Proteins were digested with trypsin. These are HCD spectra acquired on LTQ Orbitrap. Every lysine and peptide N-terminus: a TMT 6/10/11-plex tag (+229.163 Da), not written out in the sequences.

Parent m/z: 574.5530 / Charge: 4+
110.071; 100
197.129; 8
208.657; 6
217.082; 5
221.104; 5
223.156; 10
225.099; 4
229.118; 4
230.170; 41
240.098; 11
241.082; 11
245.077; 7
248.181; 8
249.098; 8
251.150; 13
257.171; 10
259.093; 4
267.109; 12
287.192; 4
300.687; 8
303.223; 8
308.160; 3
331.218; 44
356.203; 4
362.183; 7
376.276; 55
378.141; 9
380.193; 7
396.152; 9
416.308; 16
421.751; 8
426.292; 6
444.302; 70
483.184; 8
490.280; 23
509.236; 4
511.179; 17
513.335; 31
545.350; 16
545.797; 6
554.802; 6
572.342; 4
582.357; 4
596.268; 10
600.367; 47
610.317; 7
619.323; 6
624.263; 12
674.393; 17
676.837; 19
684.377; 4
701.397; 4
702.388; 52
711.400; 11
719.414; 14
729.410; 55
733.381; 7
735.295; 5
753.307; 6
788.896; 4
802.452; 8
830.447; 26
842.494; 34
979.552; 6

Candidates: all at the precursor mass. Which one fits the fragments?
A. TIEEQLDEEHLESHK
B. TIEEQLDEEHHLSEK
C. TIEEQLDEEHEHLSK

A, sequence TIEEQLDEEHLESHK. Matched b and y ions stand at 18 for A, 13 for B and 13 for C.

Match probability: 0.99
Labelled peaks: 376.276 = y1; 513.335 = y2; 257.171 = y2++; 600.367 = y3; 300.687 = y3++; 729.410 = y4; 842.494 = y5; 421.751 = y5++; 979.552 = y6; 490.280 = y6++; 554.802 = y7++; 619.323 = y8++; 676.837 = y9++; 733.381 = y10++; 331.218 = b1; 444.302 = b2; 702.388 = b4; 830.447 = b5; 582.357 = y3-H2O; 711.400 = y4-H2O; 356.203 = y4-H2O++; 545.797 = y7-H2O++; 610.317 = y8-H2O++; 788.896 = y11-NH3++; 426.292 = b2-H2O; 684.377 = b4-H2O; 303.223 = a1; 416.308 = a2; 545.350 = a3; 674.393 = a4; 802.452 = a5; 217.082 = int ES; 223.156 = int HL-CO; 225.099 = int SH; 229.118 = int LD; 241.082 = int EE-H2O; 245.077 = int DE; 249.098 = int EH-H2O; 251.150 = int HL; 259.093 = int EE; 267.109 = int EH; 362.183 = int EHL-H2O; 378.141 = int EEH-H2O; 380.193 = int EHL; 396.152 = int EEH; 509.236 = int EEHL; 511.179 = int DEEH; 110.071 = H immonium; 230.170 = intact tag